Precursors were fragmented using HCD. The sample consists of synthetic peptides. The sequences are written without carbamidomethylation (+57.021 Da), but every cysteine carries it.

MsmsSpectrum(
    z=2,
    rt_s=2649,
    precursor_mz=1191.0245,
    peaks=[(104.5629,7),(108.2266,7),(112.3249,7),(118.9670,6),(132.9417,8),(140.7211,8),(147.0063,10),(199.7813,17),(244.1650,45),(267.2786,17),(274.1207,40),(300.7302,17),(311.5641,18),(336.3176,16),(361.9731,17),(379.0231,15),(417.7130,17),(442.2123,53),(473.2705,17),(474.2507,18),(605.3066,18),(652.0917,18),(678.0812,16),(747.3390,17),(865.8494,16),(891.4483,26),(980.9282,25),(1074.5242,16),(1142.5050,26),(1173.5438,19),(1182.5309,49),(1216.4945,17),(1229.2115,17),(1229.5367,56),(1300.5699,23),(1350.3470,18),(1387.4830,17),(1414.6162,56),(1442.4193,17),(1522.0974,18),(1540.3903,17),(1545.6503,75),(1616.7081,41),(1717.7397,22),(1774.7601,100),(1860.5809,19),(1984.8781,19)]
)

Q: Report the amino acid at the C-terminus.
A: Lysine [K].

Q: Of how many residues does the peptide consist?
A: The peptide is 23 residues long.

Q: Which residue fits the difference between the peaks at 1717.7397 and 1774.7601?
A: The observed gap, 57.0204, agrees with the residue mass of glycine (G), 57.0215.

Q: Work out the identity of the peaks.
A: {"244.1650": "y2", "474.2507": "y4", "1142.5050": "y10", "1229.5367": "y11", "1300.5699": "y12", "1414.6162": "y13", "1545.6503": "y14", "1616.7081": "y15", "1717.7397": "y16", "1774.7601": "y17", "980.9282": "y19^2+", "274.1207": "b3", "747.3390": "b8-H2O", "1182.5309": "prec-NH3^2+"}

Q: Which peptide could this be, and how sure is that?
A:
  MAAFSVGTAMNASSYSAEMTEPK (confidence 0.99)

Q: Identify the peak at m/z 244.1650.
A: It is y2 at m/z 244.1650: the last 2 residues (PK), charge 1+.